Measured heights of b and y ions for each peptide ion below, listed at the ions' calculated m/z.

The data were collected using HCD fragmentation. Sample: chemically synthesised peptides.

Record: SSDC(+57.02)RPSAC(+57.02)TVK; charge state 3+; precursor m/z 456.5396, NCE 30
147.113	19	y1
175.071	19	b2
246.181	7	y2
290.098	1	b3
303.619	1	b5(2+)
347.229	4	y3
381.694	3	y7(2+)
459.745	6	y8(2+)
507.260	3	y4
539.760	100	y9(2+)
578.297	3	y5
597.274	96	y10(2+)
606.230	1	b5
640.790	68	y11(2+)
665.329	2	y6
762.381	11	y7

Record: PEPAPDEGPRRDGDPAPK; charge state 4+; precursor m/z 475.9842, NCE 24
147.113	2	y1
227.103	32	b2
244.166	9	y2
389.207	3	y11(3+)
395.193	3	b4
412.255	27	y4
432.221	15	y12(3+)
470.564	3	y13(3+)
497.227	11	b14(3+)
502.915	6	y14(3+)
526.594	2	y15(3+)
527.282	2	y5
553.257	5	b16(3+)
558.945	100	y16(3+)
601.959	3	y17(3+)
607.272	3	b6
647.829	9	y12(2+)
687.823	3	b13(2+)
753.868	14	y14(2+)
789.387	2	y15(2+)

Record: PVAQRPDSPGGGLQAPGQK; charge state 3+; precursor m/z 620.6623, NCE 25
147.113	4	y1
197.128	20	b2
268.166	5	b3
382.706	9	b7(2+)
426.222	6	b8(2+)
429.246	18	y4
500.283	8	y5
503.259	5	b10(2+)
505.275	16	y11(2+)
531.770	2	b11(2+)
548.791	2	y12(2+)
552.325	3	b5
560.281	8	b12(2+)
606.304	4	y13(2+)
616.823	12	b13(2+)
628.341	11	y6
680.852	12	b14(2+)
716.371	10	b15(2+)
732.881	5	y15(2+)
764.405	3	b7
796.911	8	y16(2+)
832.429	100	y17(2+)
851.437	9	b8
855.468	3	y9
881.963	21	y18(2+)
912.490	5	y10
1096.575	4	y12

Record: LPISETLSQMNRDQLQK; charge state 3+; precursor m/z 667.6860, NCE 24
147.113	29	y1
211.144	31	b2
275.171	4	y2
324.228	7	b3
388.255	2	y3
411.260	3	b4
516.314	4	y4
540.303	3	b5
624.312	17	y10(2+)
641.350	2	b6
680.854	6	y11(2+)
731.378	19	y12(2+)
743.372	4	b13(2+)
795.899	19	y13(2+)
807.401	7	b14(2+)
839.415	100	y14(2+)
895.957	71	y15(2+)
901.485	5	y7
927.973	2	b16(2+)
944.483	34	y16(2+)

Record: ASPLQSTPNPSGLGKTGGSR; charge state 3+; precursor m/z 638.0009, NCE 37
159.076	13	b2
175.119	26	y1
256.129	6	b3
376.194	18	y4
416.735	5	y9(2+)
460.251	14	y10(2+)
477.242	36	y5
508.778	93	y11(2+)
565.799	19	y12(2+)
605.337	17	y6
614.326	100	y13(2+)
662.358	45	y7
664.849	20	y14(2+)
708.365	14	y15(2+)
772.395	15	y16(2+)
775.442	10	y8
828.937	7	y17(2+)
832.464	32	y9
919.496	19	y10
1016.548	88	y11
1130.591	6	y12
1227.644	39	y13

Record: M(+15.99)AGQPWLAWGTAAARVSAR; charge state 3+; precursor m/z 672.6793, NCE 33
175.119	4	y1
219.080	20	b2
276.101	5	b3
404.160	7	b4
432.257	1	y4
480.273	6	y10(2+)
573.312	7	y11(2+)
608.831	16	y12(2+)
665.373	16	y13(2+)
758.413	10	y14(2+)
801.469	1	y8
806.939	100	y15(2+)
870.968	4	y16(2+)
899.479	17	y17(2+)
934.998	3	y18(2+)
959.538	2	y10
1145.617	1	y11

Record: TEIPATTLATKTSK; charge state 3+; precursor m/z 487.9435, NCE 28
147.113	4	y1
231.098	63	b2
234.145	1	y2
335.193	1	y3
344.182	5	b3
374.732	1	y7(2+)
425.256	1	y8(2+)
463.287	1	y4
475.779	5	y9(2+)
511.298	6	y10(2+)
559.824	100	y11(2+)
564.335	5	y5
616.366	36	y12(2+)
635.372	11	y6
680.888	1	y13(2+)
748.456	6	y7
849.504	7	y8
950.552	11	y9
1021.589	7	y10
1118.642	1	y11

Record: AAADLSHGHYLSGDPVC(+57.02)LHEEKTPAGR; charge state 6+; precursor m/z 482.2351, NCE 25
143.081	49	b2
175.119	2	y1
200.619	70	y4(2+)
214.119	2	b3
232.140	5	y2
251.143	16	y5(2+)
303.178	17	y3
315.190	1	y6(2+)
329.146	2	b4
341.826	4	b10(3+)
342.177	2	y9(3+)
379.521	2	b11(3+)
379.711	3	y7(2+)
400.230	83	y4
408.532	1	b12(3+)
427.539	1	b13(3+)
430.704	16	b9(2+)
433.215	6	y11(3+)
444.233	4	y8(2+)
465.881	5	b14(3+)
498.589	100	y13(3+)
501.278	10	y5
512.236	13	b10(2+)
512.762	22	y9(2+)
529.262	1	b6
531.255	2	b16(3+)
536.931	9	y14(3+)
568.778	3	b11(2+)
569.304	14	y10(2+)
584.949	25	y16(3+)
612.294	2	b12(2+)
622.644	4	y17(3+)
629.373	2	y6
640.805	12	b13(2+)
649.320	43	y11(2+)
698.318	12	b14(2+)
746.844	2	b15(2+)
747.380	28	y13(2+)
754.008	1	b21(3+)
758.416	2	y7
796.379	1	b16(2+)
804.894	3	y14(2+)
816.389	1	y22(3+)
833.404	5	y15(2+)
860.401	3	b9
876.920	9	y16(2+)
887.458	2	y8
933.462	1	y17(2+)
1024.517	1	y9

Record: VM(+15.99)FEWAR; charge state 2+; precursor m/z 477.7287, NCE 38
175.119	34	y1
246.156	12	y2
247.111	16	b2
394.180	1	b3
428.195	1	y6(2+)
432.235	45	y3
523.222	1	b4
561.278	33	y4
708.346	100	y5
855.382	7	y6

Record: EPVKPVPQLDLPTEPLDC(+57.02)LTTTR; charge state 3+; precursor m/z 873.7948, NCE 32
175.119	9	y1
227.103	3	b2
276.163	2	b5(2+)
276.167	2	y2
326.171	6	b3
377.214	8	y3
478.262	13	y4
538.774	26	y9(2+)
552.308	3	b10(2+)
591.346	6	y5
603.295	2	y10(2+)
608.850	2	b11(2+)
702.345	28	y12(2+)
751.377	26	y6
758.887	4	y13(2+)
866.404	21	y7
875.499	6	b8
979.488	9	y8
988.583	2	b9
1076.541	100	y9
1103.609	13	b10
1205.583	13	y10
1216.694	19	b11
1306.631	15	y11
1403.683	55	y12
1516.768	3	y13

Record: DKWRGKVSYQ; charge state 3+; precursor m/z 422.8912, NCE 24
147.076	51	y1
244.129	4	b2
293.658	2	b4(2+)
310.140	4	y2
386.217	1	b6(2+)
419.233	2	y7(2+)
435.751	6	b7(2+)
479.267	12	b8(2+)
512.272	51	y8(2+)
560.799	100	b9(2+)
576.320	3	y9(2+)
681.357	1	y6
870.494	1	b7